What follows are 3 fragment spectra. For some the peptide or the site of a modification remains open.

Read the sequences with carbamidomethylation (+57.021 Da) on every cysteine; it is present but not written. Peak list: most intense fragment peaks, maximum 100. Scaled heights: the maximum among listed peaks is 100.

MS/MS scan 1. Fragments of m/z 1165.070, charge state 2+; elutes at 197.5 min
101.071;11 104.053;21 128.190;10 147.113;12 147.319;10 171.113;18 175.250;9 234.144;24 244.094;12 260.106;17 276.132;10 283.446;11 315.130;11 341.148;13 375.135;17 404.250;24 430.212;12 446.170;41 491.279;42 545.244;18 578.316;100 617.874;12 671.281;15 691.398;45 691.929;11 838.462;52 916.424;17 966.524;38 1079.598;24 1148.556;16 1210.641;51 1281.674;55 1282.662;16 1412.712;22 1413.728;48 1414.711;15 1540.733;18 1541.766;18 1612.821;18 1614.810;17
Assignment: VAMQDATAQ[Deamidated]MAMLQFISSGLSK
Estimated probability: 85%
Other candidates: VAMQDATAQMAMLQFISSGLSK via the M+1 peak, probability 10%
Either deamidation, or the instrument picked a heavier isotope.
Ions assigned (best match): 578.316 = y6+; 1281.674 = y12+; 838.462 = y8+; 1210.641 = y11+; 691.398 = y7+; 491.279 = y5+; 446.170 = int AMQD; 966.524 = y9+; 404.250 = y4+; 1079.598 = y10+; 234.144 = y2+; 1412.712 = y13+; 104.053 = M immonium; 545.244 = b5+; 1541.766 = y14+; 171.113 = b2+; 1612.821 = y15+; 260.106 = int MQ; 375.135 = int MQD; 244.094 = int QD; 430.212 = b4+; 147.113 = y1+; 315.130 = int QDA; 101.071 = Q immonium; 276.132 = int QF

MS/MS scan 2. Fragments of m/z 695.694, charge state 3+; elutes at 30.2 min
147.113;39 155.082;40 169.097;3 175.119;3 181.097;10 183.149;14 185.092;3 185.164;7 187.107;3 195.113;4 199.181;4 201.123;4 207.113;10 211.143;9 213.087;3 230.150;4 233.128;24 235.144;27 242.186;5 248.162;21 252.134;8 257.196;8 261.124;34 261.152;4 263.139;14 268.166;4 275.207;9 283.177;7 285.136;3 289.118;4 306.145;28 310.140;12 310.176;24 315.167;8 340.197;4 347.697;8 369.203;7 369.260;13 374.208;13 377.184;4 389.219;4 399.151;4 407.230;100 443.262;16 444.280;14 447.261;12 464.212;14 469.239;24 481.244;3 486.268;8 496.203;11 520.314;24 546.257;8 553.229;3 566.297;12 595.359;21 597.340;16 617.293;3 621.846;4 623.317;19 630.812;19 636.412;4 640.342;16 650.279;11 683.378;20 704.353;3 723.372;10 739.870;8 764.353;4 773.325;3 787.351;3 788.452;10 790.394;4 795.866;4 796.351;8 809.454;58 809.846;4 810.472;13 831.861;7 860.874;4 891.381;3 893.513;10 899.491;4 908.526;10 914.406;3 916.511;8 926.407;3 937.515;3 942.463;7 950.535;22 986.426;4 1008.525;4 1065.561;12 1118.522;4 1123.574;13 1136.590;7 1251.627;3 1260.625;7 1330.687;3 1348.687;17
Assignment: [Carbamyl]-KKGEPGPPDADGPLYLPYK
Estimated probability: 99%
Other candidates: none
Ions assigned: 407.230 = y3+; 147.113 = y1+; 310.176 = y2+; 520.314 = y4+; 469.239 = b4-NH3+; 950.535 = y8+; 683.378 = y5+; 623.317 = b6-NH3+; 1348.687 = y12+; 640.342 = b6+; 464.212 = int PGPPD; 374.208 = int PLY; 1065.561 = y9+; 310.140 = int PPD; 447.261 = y7++; 566.297 = b5-NH3+; 496.203 = int PPDAD; 893.513 = y7+; 723.372 = y13++; 486.268 = b4+; 252.134 = int PGP; 315.167 = int KGE; 1136.590 = y10+; 283.177 = b2-NH3+; 369.203 = b7++; 399.151 = int PDAD; 268.166 = int GPL; 389.219 = y3-H2O+; 340.197 = b3-NH3+; 1118.522 = b11-NH3+; 553.229 = int PPDADG; 1251.627 = y11+

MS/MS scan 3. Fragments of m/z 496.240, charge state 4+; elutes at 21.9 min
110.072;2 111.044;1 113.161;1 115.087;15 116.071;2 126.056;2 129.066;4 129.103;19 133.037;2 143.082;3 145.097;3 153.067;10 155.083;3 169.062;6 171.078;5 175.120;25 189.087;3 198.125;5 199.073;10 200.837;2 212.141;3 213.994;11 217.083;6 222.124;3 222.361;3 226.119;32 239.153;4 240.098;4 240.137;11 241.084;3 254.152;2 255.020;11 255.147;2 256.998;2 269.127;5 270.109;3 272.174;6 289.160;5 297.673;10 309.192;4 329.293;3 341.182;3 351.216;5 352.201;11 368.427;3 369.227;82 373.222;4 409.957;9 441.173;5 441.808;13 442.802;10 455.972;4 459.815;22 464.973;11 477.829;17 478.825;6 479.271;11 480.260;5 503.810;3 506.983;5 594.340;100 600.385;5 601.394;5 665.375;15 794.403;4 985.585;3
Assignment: QKTPGN[Deamidated]GDGGSTSEAPQPPR
Estimated probability: 80%
Other candidates: QKTPGNGDGGSTSEAPQPPR via the M+1 peak, probability 10%
Either deamidation, or the instrument picked a heavier isotope.
Ions assigned (best match): 594.340 = y5+; 369.227 = y3+; 226.119 = int PQ; 175.120 = y1+; 665.375 = y6+; 240.137 = b2-NH3+; 352.201 = y3-NH3+; 297.673 = y5++; 199.073 = int SE-H2O; 217.083 = int SE; 272.174 = y2+; 351.216 = y3-H2O+; 171.078 = int ST-H2O; 480.260 = y4-NH3+; 289.160 = y5-NH3++; 198.125 = int PQ-CO; 239.153 = b2-H2O+; 270.109 = int PGN[Deamidated]; 189.087 = int ST; 155.083 = int PG; 341.182 = b3-NH3+; 255.147 = y2-NH3+

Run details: Sample origin: Homo sapiens. Enzyme: trypsin. Note that fragmentation was by HCD.